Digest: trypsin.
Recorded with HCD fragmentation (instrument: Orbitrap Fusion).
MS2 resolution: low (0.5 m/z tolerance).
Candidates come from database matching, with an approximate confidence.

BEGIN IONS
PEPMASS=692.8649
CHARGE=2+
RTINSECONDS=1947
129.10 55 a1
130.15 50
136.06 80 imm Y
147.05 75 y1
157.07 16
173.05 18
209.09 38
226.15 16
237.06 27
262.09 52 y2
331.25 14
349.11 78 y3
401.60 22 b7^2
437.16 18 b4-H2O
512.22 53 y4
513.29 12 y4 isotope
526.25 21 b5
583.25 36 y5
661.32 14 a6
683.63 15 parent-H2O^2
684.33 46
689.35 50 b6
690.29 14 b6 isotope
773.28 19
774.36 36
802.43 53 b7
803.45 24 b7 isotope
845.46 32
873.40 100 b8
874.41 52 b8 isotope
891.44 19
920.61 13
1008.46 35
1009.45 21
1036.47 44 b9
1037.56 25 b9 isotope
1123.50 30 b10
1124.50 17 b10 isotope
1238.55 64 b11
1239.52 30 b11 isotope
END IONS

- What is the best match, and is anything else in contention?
  RNALAYLAYSDK [very high]

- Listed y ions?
  y1, y2, y3, y4 and y5.

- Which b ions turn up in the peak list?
  b5, b6, b7, b8, b9, b10 and b11.

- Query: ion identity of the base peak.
  m/z 873.40 is labelled b8, which refers to the first 8 residues (RNALAYLA), charge 1+.

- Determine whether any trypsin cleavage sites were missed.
  Missed cleavages: 1; C-terminal to R1.